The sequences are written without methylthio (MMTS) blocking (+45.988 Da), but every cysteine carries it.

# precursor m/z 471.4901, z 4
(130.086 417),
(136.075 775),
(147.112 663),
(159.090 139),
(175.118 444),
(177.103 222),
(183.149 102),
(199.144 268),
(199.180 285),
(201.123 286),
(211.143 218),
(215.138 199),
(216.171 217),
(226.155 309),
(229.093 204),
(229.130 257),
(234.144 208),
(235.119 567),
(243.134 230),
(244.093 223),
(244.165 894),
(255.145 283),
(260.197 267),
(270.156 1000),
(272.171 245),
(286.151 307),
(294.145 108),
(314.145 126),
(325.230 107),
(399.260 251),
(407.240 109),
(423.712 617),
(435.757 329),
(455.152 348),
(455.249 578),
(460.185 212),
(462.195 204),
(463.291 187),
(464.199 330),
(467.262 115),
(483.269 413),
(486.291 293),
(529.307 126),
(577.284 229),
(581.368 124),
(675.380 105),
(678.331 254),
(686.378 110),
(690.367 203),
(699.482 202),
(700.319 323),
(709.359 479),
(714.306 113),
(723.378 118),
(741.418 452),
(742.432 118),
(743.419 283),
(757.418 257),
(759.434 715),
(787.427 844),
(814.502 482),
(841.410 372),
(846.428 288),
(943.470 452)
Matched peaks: y1-NH3 at 130.09, y1 at 147.11, y2-H2O at 226.16, b2 at 229.09, y2 at 244.17, y7^2+ at 423.71, b4-NH3 at 455.15, internal PHEQAH at 700.32, y6 at 709.36, b6 at 714.31, y7 at 846.43, y8 at 943.47
Assignment: NNQDLELLPHEQAHPK
Match probability: 90%
Alternative assignments: none found
Mods: none
Monoisotopic mass: 1881.9333 Da
Error: -1.1 ppm
Intensity explained: 25%
Source protein: Ornithine decarboxylase (SPE1, P08432)

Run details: The origin of the sample is Saccharomyces cerevisiae. The enzyme used for digestion was trypsin. The instrument in this experiment was Q Exactive.